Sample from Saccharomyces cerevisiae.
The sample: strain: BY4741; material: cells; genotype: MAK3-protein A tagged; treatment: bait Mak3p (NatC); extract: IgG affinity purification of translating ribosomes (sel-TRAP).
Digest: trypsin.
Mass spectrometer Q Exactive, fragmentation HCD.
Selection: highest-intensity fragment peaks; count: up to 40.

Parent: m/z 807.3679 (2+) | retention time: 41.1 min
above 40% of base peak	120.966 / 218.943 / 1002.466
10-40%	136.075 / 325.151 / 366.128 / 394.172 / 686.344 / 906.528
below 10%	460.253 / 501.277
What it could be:
* YSDFVAMNPESPTR, 90%
Calculated monoisotopic mass: 1612.7192 Da
Matched intensity: 31%
Cleavages seen: 4 of 13
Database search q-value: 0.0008
Protein match: Clustered mitochondria protein 1 (CLU1, Q03690)
Protein's organism: Saccharomyces cerevisiae
Specificity: one end was not made by the enzyme
Order taken from the database: Y1-D3, F4-V5, A6-N8, P9-E10, S11-R14
Assigned peaks: 136.075 [imm. Y], 366.128 [b3], 460.253 [y4], 686.344 [y6], 1002.466 [y9]